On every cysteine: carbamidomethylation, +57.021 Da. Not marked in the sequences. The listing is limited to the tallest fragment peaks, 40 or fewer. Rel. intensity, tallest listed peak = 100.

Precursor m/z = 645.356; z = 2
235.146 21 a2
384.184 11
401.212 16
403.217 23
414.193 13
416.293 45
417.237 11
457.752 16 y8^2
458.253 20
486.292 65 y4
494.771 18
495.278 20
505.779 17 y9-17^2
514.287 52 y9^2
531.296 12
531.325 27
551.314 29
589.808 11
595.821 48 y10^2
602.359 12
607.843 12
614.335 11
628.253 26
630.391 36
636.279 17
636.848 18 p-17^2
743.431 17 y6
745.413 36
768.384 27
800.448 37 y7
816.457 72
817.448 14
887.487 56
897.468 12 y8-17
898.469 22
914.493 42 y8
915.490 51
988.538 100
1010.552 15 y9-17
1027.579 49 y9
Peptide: VYLNGEKPEIK
Estimated probability: 0.99
Chemical formula: C59H96N14O18
Theoretical neutral mass: 1288.7027 Da
Intensity explained: 35%
Order taken from the database: E6-K7, P8-K11

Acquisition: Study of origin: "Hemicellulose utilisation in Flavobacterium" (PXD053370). Sample organism: Flavobacterium sp. F52. Conditions of this sample: strain: DSM2064 (UW101); material: whole cells; medium: minimal A medium with xyloglucan. Digested with trypsin. Acquired on Orbitrap Fusion.